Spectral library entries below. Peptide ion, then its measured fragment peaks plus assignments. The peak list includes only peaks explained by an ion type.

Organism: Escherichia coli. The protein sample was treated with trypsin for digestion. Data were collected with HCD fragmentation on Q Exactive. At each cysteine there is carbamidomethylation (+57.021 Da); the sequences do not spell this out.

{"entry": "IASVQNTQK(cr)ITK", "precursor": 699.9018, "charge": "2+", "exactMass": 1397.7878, "peaks": [[101.07, 49, "immonium Q"], [129.10, 52, "y1-H2O"], [130.09, 19, "y1-NH3"], [147.11, 43, "y1"], [157.13, 77, "a2"], [159.08, 11, "int. AS"], [159.11, 72, "int. SV-CO"], [185.13, 100, "b2"], [187.11, 25, "int. SV"], [198.09, 11, "int. NT-H2O"], [216.10, 61, "int. NT"], [228.13, 17, "int. VQ"], [230.15, 11, "y2-H2O"], [243.11, 11, "int. QN"], [244.17, 19, "a3"], [248.16, 48, "y2"], [254.15, 91, "b3-H2O"], [272.16, 61, "b3"], [315.16, 14, "int. SVQ"], [343.23, 19, "y3-H2O"], [344.16, 25, "int. QNT"], [353.22, 43, "b4-H2O"], [361.24, 25, "y3"], [426.24, 10, "int. TQK(cr)"], [472.21, 10, "int. QNTQ"], [505.78, 29, "y8-H2O^2"], [540.28, 19, "int. NTQK(cr)"], [557.37, 32, "y4"], [668.39, 10, "y5-NH3"], [685.43, 23, "y5"], [786.47, 41, "y6"], [883.49, 19, "y7-NH3"], [900.51, 91, "y7"], [1010.57, 14, "y8-H2O"], [1011.55, 57, "y8-NH3"], [1028.57, 87, "y8"], [1127.64, 19, "y9"], [1214.68, 43, "y10"], [1285.71, 14, "y11"]]}
Conf.: 0.99

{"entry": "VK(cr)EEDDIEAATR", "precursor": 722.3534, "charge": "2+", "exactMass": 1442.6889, "peaks": [[175.12, 20, "y1"], [259.14, 2, "y2-NH3"], [276.17, 8, "y2"], [279.17, 16, "b2-NH3"], [296.20, 53, "b2"], [298.18, 11, "int. K(cr)E-CO"], [308.16, 7, "int. K(cr)E-H2O"], [326.17, 14, "int. K(cr)E"], [347.20, 11, "y3"], [418.24, 21, "y4"], [425.24, 12, "b3"], [455.22, 5, "int. K(cr)EE"], [547.29, 16, "y5"], [660.37, 26, "y6"], [672.82, 7, "y11^2"], [775.40, 19, "y7"], [890.42, 25, "y8"], [1001.46, 5, "y9-H2O"], [1019.46, 43, "y9"], [1130.50, 20, "y10-H2O"], [1148.51, 100, "y10"], [1344.64, 5, "y11"]]}
Conf.: 0.99

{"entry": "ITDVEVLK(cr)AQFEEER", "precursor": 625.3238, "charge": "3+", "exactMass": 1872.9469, "peaks": [[101.07, 7, "immonium Q"], [102.06, 5, "immonium E"], [120.08, 19, "immonium F"], [158.09, 6, "y1-NH3"], [175.12, 28, "y1"], [187.11, 17, "int. DV-CO"], [187.14, 31, "a2"], [197.13, 7, "b2-H2O"], [200.10, 13, "int. AQ"], [201.12, 8, "int. VE-CO"], [215.10, 17, "int. DV"], [215.14, 22, "b2"], [217.08, 9, "int. TD"], [229.12, 22, "int. VE"], [240.17, 12, "int. K(cr)A-CO"], [268.17, 8, "int. K(cr)A"], [277.12, 5, "int. FE"], [304.16, 31, "y2"], [310.21, 14, "int. LK(cr)"], [312.16, 10, "b3-H2O"], [316.15, 10, "int. TDV"], [328.19, 13, "int. VEV"], [330.17, 21, "b3"], [342.20, 5, "int. EVL"], [344.15, 26, "int. DVE"], [381.25, 5, "int. LK(cr)A"], [396.23, 6, "int. K(cr)AQ"], [401.24, 8, "a4"], [409.28, 9, "int. VLK(cr)"], [410.18, 10, "y6-H2O^2"], [429.24, 11, "b4"], [433.20, 25, "y3"], [443.21, 14, "int. DVEV"], [445.19, 27, "int. TDVE"], [540.26, 8, "b5-H2O"], [544.26, 27, "y8-NH3^2"], [558.28, 18, "b5"], [562.25, 29, "y4"], [639.33, 8, "b6-H2O"], [657.35, 32, "b6"], [709.32, 73, "y5"], [752.42, 6, "b7-H2O"], [770.43, 11, "b7"], [819.36, 10, "y6-H2O"], [820.35, 24, "y6-NH3"], [837.37, 47, "y6"], [891.38, 5, "y7-NH3"], [908.41, 100, "y7"], [1104.53, 34, "y8"], [1217.62, 19, "y9"]]}
Conf.: 0.99

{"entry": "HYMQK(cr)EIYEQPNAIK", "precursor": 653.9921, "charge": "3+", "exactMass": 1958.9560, "peaks": [[101.07, 16, "immonium Q"], [102.06, 24, "immonium E"], [110.07, 28, "immonium H"], [129.10, 16, "y1-H2O"], [130.09, 12, "y1-NH3"], [136.08, 100, "immonium Y"], [147.11, 25, "y1"], [186.09, 18, "int. NA"], [212.10, 18, "int. PN"], [240.10, 6, "int. EQ-H2O"], [258.11, 6, "int. EQ"], [260.20, 11, "y2"], [265.12, 14, "int. YE-CO"], [273.14, 14, "a2"], [283.14, 46, "int. PNA"], [293.11, 17, "int. YE"], [301.13, 40, "b2"], [308.16, 13, "int. K(cr)E-H2O"], [326.17, 16, "int. K(cr)E"], [331.23, 8, "y3"], [378.68, 35, "b5^2"], [396.22, 17, "int. PNAI"], [414.16, 18, "b3-H2O"], [421.17, 6, "int. YEQ"], [432.17, 14, "b3"], [434.69, 6, "b6-NH3^2"], [443.20, 14, "b6^2"], [542.33, 85, "y5"], [560.23, 34, "b4"], [670.39, 11, "y6"], [756.35, 34, "b5"], [781.42, 6, "y7-H2O"], [799.43, 31, "y7"], [857.40, 8, "a6"], [885.39, 75, "b6"], [962.50, 50, "y8"], [998.48, 27, "b7"], [1075.58, 13, "y9"]]}
Conf.: 0.99

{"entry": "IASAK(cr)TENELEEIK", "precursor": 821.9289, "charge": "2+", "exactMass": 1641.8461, "peaks": [[129.10, 43, "y1-H2O"], [130.09, 18, "y1-NH3"], [147.11, 44, "y1"], [157.13, 38, "a2"], [159.08, 7, "int. AS"], [185.13, 53, "b2"], [254.15, 22, "b3-H2O"], [259.09, 6, "int. EE"], [260.20, 26, "y2"], [268.17, 20, "int. AK(cr)"], [272.16, 23, "b3"], [298.18, 8, "int. K(cr)T"], [325.19, 16, "b4-H2O"], [337.19, 13, "int. SAK(cr)-H2O"], [355.20, 30, "int. SAK(cr)"], [371.23, 15, "y3-H2O"], [389.24, 18, "y3"], [426.23, 20, "int. ASAK(cr)"], [518.28, 17, "y4"], [631.36, 15, "y5"], [642.33, 7, "y10-NH3^2"], [650.84, 8, "y10^2"], [721.37, 14, "y12-NH3^2"], [760.40, 7, "y6"], [812.92, 7, "prec-H2O^2"], [874.45, 16, "y7"], [1003.49, 29, "y8"], [1104.54, 100, "y9"], [1300.67, 28, "y10"], [1371.69, 14, "y11"], [1458.75, 23, "y12"], [1529.77, 6, "y13"]]}
Conf.: 0.99